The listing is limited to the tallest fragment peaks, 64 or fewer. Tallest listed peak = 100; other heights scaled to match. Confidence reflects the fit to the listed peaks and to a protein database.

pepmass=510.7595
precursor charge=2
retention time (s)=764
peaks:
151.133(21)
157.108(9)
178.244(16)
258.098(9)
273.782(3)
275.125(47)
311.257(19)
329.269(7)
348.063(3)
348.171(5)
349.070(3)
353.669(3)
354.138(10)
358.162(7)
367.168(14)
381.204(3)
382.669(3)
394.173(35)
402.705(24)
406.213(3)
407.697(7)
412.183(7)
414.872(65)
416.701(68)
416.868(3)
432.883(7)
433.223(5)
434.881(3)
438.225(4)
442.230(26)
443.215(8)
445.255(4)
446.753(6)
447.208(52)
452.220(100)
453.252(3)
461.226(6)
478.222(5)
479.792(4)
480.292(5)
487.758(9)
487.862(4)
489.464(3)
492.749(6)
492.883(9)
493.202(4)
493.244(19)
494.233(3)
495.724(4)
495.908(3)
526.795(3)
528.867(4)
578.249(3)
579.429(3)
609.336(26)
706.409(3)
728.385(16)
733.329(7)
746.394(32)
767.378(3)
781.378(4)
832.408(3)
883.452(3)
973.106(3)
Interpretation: HHHPSHVAV
ID confidence: near certain
Chemical formula: C45H65N17O11
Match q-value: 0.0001
Source protein: TSC22 domain family protein 1 (TSC22D1, Q15714)
Taxon: Homo sapiens
Residues whose order the peaks leave open: P4-H6
Assignments: 609.336 y6 | 746.394 y7 | 883.452 y8 | 442.230 y8(2+) | 275.125 b2 | 412.183 b3 | 733.329 b6 | 367.168 b6(2+) | 416.701 b7(2+) | 452.220 b8(2+) | 728.385 y7-H2O | 433.223 y8-H2O(2+) | 394.173 b3-H2O | 358.162 b6-H2O(2+) | 407.697 b7-H2O(2+) | 443.215 b8-H2O(2+)

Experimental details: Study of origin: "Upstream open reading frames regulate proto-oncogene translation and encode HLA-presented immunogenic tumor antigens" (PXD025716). The sample was obtained from Homo sapiens. The sample: material: CD34-enriched hematopoietic progenitor cells from mobilized blood; clinical group: benign (no hematological malignancy); extract: HLA class I peptides (W6/32 immunoaffinity); method: nano-LC-MS/MS, Orbitrap Fusion Lumos, CID, positive. No protease step here; the peptides were measured undigested. Precursors were fragmented using CID.